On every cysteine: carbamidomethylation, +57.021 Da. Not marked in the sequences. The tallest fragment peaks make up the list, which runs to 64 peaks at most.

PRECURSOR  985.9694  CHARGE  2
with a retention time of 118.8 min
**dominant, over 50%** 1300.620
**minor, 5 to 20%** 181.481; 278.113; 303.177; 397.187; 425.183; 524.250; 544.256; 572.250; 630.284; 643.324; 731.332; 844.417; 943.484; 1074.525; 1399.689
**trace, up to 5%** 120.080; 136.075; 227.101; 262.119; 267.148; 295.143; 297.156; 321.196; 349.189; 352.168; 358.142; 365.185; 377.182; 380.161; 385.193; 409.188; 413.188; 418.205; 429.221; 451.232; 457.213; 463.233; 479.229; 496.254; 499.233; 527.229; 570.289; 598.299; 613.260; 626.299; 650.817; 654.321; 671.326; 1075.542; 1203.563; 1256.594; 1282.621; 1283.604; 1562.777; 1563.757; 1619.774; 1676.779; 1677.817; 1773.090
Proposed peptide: FFGGYVPEMVLTPDDQR 0.99
Modified residues: none
Error: -0.1 ppm
Share of listed intensity explained: 79%
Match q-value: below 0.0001
Taxon: Homo sapiens
Annotated peaks:
303.18 y2
418.21 y3
630.28 y5
731.33 y6
844.42 y7
943.48 y8
1074.53 y9
1203.56 y10
1300.62 y11
650.82 y11^2+
1399.69 y12
1619.77 y14
1676.78 y15
295.14 b2
352.17 b3
409.19 b4
572.25 b5
671.33 b6
613.26 y5-NH3
1282.62 y11-H2O
1283.60 y11-NH3
267.15 a2
544.26 a5
643.32 a6
227.10 int. PE
262.12 int. FGG
278.11 int. GGY
358.14 int. PEM
377.18 int. GGYV
425.18 int. FGGY
457.21 int. VPEM
120.08 F immonium
136.08 Y immonium

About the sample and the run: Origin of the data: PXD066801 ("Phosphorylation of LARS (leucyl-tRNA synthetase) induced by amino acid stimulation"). The sample was taken from Homo sapiens. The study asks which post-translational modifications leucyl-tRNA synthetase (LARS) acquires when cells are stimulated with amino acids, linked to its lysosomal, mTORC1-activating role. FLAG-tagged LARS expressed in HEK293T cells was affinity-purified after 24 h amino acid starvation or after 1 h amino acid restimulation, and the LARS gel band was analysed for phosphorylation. Conditions of this sample: strain: HEK293T; material: cells; genotype: overexpression of FLAG-tagged LARS; extract: anti-FLAG affinity purification, in-gel digest of LARS band. The digest was prepared with trypsin. Mass spectrometer: Orbitrap Eclipse.